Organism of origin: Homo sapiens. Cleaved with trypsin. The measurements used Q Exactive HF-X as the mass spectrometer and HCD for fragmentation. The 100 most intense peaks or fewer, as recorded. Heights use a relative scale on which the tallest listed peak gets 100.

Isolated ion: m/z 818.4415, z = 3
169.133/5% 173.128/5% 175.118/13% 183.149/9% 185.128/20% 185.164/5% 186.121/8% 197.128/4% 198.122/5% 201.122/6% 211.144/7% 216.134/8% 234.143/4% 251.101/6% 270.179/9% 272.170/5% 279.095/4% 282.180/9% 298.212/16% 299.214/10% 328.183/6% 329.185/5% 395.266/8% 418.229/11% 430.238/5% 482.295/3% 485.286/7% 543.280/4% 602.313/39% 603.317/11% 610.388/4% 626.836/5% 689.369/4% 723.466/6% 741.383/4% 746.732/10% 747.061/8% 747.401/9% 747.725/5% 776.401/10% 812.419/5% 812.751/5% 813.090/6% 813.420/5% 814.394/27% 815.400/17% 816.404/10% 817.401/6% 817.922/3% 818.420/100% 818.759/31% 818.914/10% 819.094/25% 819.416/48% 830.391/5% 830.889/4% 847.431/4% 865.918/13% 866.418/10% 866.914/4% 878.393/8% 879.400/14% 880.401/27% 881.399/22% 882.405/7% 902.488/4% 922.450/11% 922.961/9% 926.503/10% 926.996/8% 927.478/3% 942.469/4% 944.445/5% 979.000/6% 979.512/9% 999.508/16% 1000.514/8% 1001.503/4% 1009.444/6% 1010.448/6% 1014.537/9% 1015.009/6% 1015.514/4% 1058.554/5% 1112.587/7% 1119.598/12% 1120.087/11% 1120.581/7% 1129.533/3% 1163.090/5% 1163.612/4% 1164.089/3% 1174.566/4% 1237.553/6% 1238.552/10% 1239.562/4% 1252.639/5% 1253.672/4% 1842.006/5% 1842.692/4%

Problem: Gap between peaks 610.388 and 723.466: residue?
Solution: gap=113.078; residue=leucine or isoleucine (L/I); residue mass=113.084

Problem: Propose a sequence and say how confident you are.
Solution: KSPLALLAQTCSQIGKPDPSPSSK - confident, 99%

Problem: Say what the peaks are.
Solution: {"198.12": "b2-H2O", "216.13": "b2", "234.14": "y2", "282.18": "PLA internal", "298.21": "LAL internal", "395.27": "PLAL internal", "418.23": "y4", "602.31": "y6", "603.32": "y6 13C", "610.39": "b6", "723.47": "b7", "746.73": "y22^3+", "747.06": "y22^3+ 13C", "747.40": "y22^3+ 13C2", "812.42": "prec-H2O^3+", "812.75": "prec-H2O^3+ 13C", "813.09": "prec-H2O^3+ 13C2", "813.42": "prec-H2O^3+ 13C3", "814.39": "y8", "815.40": "y8 13C", "816.40": "y8 13C2", "817.40": "y8 13C3", "830.39": "y16^2+", "830.89": "y16^2+ 13C", "865.92": "y17^2+", "866.42": "y17^2+ 13C", "866.91": "y17^2+ 13C2", "922.45": "y18^2+", "926.50": "b18^2+", "927.00": "b18^2+ 13C", "942.47": "y9", "979.00": "y19^2+", "999.51": "y10", "1000.51": "y10 13C", "1014.54": "y20^2+", "1058.55": "b21-NH3^2+", "1112.59": "y11", "1119.60": "y22^2+", "1163.09": "y23^2+"}